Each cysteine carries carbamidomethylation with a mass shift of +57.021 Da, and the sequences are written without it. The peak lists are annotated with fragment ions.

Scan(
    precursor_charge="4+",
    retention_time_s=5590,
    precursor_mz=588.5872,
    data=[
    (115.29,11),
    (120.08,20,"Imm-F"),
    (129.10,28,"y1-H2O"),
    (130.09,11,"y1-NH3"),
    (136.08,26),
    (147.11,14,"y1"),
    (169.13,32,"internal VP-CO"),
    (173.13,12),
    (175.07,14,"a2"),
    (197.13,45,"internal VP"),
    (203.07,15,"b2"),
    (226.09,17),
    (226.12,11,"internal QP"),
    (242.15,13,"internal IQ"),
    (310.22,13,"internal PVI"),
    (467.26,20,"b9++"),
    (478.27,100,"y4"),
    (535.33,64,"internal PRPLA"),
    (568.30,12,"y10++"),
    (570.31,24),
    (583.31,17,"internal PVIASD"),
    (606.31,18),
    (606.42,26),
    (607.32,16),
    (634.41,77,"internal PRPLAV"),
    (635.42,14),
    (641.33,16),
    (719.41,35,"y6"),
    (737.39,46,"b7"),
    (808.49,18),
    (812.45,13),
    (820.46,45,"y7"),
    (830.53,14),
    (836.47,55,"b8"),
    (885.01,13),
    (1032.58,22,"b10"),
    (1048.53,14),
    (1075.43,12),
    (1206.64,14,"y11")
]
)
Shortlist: {"SDPRPLAVPVIASDLTIQPSFK": "90%"}
Modifications: none; Chemical formula: C107H175N27O32; Monoisotopic mass: 2350.2896 Da; Precursor mass error: +12.8 ppm; Bond coverage: 11 of 21; Observed mass: 2350.320 Da; Stretches of unproven order: S1-D2, P3-A7, S13-L15, I17-Q18, P19-F21

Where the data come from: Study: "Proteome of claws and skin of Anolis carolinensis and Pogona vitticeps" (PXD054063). Organisms in this study: Anolis carolinensis and Pogona vitticeps. Sample conditions: material: back skin. Proteins were digested with trypsin. The peptide ions were fragmented by HCD; the mass spectrometer was Orbitrap Exploris 480.